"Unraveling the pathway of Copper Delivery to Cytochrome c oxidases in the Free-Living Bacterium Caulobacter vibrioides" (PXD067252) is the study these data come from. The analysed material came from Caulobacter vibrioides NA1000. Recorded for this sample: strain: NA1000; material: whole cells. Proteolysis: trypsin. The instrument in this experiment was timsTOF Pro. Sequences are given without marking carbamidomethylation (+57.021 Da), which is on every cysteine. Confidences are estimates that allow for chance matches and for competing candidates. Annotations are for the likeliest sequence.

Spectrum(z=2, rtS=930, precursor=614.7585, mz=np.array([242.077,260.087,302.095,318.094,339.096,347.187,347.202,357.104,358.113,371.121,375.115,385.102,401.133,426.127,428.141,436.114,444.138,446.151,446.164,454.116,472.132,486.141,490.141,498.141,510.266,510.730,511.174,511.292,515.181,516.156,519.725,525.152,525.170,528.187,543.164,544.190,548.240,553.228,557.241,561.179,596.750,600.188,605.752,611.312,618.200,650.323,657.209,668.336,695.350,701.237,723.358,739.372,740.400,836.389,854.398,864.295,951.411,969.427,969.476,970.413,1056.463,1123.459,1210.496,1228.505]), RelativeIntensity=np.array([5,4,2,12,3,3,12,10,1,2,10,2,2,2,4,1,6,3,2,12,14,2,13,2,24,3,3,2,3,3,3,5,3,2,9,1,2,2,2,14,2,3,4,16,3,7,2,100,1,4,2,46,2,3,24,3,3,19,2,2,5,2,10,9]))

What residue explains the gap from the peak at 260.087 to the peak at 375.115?
The gap equals 115.028 and corresponds to aspartate (D), which has a residue mass of 115.027.

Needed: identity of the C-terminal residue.
R = arginine.

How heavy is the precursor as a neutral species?
Result 1227.502 Da; calc: (m/z − 1.00728) × 2.

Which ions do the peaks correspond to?
242.077: b(3)-H2O | 260.087: b(3) | 302.095: int(DDA) | 318.094: int(SDD) | 347.202: y(3) | 357.104: b(4)-H2O | 375.115: b(4) | 472.132: b(5)-H2O | 490.141: b(5) | 510.266: y(4) | 519.725: y(10)-H2O++ | 543.164: b(6)-H2O | 548.240: y(11)-H2O++ | 557.241: y(11)++ | 561.179: b(6) | 600.188: b(7)-H2O | 605.752: precursor-H2O++ | 611.312: y(5) | 618.200: b(7) | 650.323: y(6)-H2O | 668.336: y(6) | 701.237: b(8)-H2O | 739.372: y(7) | 836.389: y(8)-H2O | 854.398: y(8) | 864.295: b(9)-H2O | 951.411: y(9)-H2O | 969.427: y(9) | 1056.463: y(10) | 1228.505: precursor

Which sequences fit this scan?
DGSDDAGTYTAR
Confidence: 99%

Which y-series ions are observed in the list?
y3, y4, y5, y6, y7, y8, y9, y10 and y11.

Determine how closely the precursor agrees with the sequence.
A theoretical m/z of 614.7575 puts the error at +1.7 ppm.

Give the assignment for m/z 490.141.
What appears at m/z 490.141 is b(5), namely the first 5 residues (DGSDD), charge 1+.